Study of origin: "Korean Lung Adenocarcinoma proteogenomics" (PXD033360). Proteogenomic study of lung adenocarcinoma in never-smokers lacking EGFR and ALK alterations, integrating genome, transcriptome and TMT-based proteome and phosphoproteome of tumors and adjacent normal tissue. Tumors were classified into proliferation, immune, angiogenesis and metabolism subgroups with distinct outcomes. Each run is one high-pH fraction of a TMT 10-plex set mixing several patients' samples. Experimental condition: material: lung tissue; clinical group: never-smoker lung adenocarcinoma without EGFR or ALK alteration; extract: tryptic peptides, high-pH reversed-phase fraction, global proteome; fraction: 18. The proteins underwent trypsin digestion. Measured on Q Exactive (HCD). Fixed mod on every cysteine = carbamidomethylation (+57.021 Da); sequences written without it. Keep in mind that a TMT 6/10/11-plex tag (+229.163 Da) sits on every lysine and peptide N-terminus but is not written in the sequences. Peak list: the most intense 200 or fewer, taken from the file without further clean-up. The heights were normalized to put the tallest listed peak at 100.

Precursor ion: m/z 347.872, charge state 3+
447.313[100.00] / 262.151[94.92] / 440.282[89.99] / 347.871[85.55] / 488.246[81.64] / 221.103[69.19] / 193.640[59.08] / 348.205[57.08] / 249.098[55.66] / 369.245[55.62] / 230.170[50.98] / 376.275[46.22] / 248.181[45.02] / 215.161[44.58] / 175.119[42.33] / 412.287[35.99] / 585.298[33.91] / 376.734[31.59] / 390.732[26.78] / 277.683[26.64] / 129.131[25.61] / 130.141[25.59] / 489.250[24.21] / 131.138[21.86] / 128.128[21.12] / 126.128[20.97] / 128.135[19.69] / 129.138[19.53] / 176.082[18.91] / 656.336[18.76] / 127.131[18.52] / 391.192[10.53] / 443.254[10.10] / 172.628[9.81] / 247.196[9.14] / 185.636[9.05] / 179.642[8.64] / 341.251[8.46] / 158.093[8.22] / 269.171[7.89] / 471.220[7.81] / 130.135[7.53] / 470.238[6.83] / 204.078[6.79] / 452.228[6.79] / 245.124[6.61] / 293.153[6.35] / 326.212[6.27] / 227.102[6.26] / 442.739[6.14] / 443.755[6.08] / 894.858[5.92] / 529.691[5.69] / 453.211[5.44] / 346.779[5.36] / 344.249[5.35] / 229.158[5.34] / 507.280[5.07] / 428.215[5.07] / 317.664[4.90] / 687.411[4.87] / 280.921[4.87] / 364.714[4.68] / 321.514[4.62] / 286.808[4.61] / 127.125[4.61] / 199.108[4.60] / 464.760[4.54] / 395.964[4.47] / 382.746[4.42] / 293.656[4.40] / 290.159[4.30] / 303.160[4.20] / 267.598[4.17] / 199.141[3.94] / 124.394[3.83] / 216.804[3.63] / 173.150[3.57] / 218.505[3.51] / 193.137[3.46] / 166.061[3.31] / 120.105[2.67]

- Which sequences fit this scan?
  1) RAPPESR (0.99)

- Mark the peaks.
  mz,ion
126.128,reporter
127.125,reporter
127.131,reporter
128.128,reporter
128.135,reporter
129.131,reporter
129.138,reporter
130.135,reporter
130.141,reporter
131.138,reporter
158.093,y1-NH3
175.119,y1
193.640,b1++
199.108,internal-PE-CO
227.102,internal-PE
229.158,b2++
230.170,intact tag
245.124,y2-NH3
262.151,y2
269.171,b3-NH3++
277.683,b3++
293.153,y5++
293.656,y5++ iso1
326.212,b4++
347.871,precursor+++
348.205,precursor+++ iso1
390.732,b5++
391.192,y3
440.282,b2-NH3
470.238,y4-H2O
471.220,y4-NH3
488.246,y4
489.250,y4 iso1
585.298,y5
656.336,y6

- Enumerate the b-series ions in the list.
  b1, b2, b3, b4 and b5.

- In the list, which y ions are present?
  y1, y2, y3, y4, y5 and y6.

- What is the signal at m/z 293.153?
  m/z 293.153 is y5++: the last 5 residues (PPESR), charge 2+.

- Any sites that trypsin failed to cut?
  1 found, after R1.